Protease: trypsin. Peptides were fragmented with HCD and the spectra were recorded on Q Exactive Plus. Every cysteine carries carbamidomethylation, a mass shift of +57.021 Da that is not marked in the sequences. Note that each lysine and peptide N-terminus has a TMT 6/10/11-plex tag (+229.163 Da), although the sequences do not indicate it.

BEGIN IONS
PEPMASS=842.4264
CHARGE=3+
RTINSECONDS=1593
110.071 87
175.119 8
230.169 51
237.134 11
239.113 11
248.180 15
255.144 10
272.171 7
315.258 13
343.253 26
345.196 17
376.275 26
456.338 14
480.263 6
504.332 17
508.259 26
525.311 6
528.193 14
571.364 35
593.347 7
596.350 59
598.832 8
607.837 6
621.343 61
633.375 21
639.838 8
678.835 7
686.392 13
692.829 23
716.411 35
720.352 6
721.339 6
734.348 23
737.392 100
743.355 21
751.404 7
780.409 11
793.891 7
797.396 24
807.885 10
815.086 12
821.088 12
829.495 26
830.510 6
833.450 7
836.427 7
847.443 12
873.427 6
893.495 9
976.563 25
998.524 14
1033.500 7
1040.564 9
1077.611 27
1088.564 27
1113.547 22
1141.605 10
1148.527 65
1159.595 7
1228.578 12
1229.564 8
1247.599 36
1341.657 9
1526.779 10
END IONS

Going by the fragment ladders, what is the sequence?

With m/z 842.4264 and charge 3+, the precursor has a neutral mass of 2524.257 Da.

y ladder, read from the C-terminal end, beginning with water plus a proton (19.018):
y1 376.275: +357.257 = K(+229.16)
y2 504.332: +128.057 = Q
y3 633.375: +129.043 = E
y4 780.409: +147.034 = M(+15.99)
y5 893.495: +113.086 = L/I
y6 1040.564: +147.069 = F
y7 1141.605: +101.041 = T
Step from the final y ion to the whole peptide (MH+): 1383.66 = an unread stretch

b fragments, read from the N-terminus, starting with one proton (1.007):
b1 345.196: +344.189 = D with the terminal +229.16
b2 508.259: +163.063 = Y
b3 621.343: +113.084 = L/I
b5 847.443: +226.100 = perhaps E + P (order unknown)
b7 1033.500: +186.057 = perhaps A + D, or E + G (order unknown)
b8 1148.527: +115.027 = D
b9 1247.599: +99.072 = V

b 1247.599 plus y 1141.605 differs from the neutral mass plus two protons by 137.07 = H

Result: DYL[226.100][186.057]DVHTFLM[+15.9949]EQK, incomplete where a mass is shown. Leu and Ile weigh the same, so both are written L.

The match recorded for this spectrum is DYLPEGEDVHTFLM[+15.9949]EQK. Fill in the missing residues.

PE accounts for the 226.100 gap (calc. 226.095).
GE accounts for the 186.057 gap (calc. 186.064).
Peptide mass: 2524.256 Da (calculated).

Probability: 99%
Fragment annotation:
110.07  immonium H
230.17  whole tag
237.13  int VH
239.11  int HT
345.20  b1
376.28  y1
480.26  a2
504.33  y2
508.26  b2
528.19  int PEGED
593.35  a3
607.84  y8-CH4SO^2
621.34  b3
633.38  y3
639.84  y8^2
692.83  b10^2
716.41  y4-CH4SO
734.35  b11-H2O^2
743.36  b11^2
780.41  y4
807.89  b12-H2O^2
821.09  precursor-CH4SO^3
829.50  y5-CH4SO
836.43  precursor-H2O^3
847.44  b5
873.43  b13^2
893.50  y5
976.56  y6-CH4SO
1033.50  b7
1040.56  y6
1077.61  y7-CH4SO
1141.61  y7
1148.53  b8
1247.60  b9